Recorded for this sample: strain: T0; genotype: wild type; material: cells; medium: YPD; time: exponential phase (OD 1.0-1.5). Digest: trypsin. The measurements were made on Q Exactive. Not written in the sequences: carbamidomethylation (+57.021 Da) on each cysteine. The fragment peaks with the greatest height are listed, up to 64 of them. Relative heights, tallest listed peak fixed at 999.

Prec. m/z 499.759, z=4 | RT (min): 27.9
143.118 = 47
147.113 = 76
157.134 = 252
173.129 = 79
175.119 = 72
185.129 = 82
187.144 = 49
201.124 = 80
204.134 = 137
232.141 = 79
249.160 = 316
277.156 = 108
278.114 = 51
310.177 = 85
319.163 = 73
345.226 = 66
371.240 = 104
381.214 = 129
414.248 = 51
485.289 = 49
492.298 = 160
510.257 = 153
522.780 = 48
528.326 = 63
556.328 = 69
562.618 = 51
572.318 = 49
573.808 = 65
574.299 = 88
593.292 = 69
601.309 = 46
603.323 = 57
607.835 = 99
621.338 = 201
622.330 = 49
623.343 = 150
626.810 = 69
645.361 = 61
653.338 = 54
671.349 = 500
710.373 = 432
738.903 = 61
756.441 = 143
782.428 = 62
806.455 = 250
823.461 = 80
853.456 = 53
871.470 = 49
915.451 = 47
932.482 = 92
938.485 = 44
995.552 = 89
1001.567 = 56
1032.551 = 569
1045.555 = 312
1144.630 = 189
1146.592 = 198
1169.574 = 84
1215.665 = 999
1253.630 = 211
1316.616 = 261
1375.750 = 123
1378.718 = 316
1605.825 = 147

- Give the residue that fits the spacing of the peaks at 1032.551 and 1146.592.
  gap=114.041; residue=asparagine (N); residue mass=114.043

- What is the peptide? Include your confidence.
  LYNETTKNPEGKEFIGR, probability 0.99

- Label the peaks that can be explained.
  175.119 -> y1 | 232.141 -> y2 | 249.160 -> a2 | 277.156 -> b2 | 345.226 -> y3 | 492.298 -> y4 | 573.808 -> y10^2 | 603.323 -> y5-H2O | 621.338 -> y5 | 738.903 -> y13^2 | 806.455 -> y7 | 1032.551 -> y9 | 1146.592 -> y10 | 1375.750 -> y12 | 1605.825 -> y14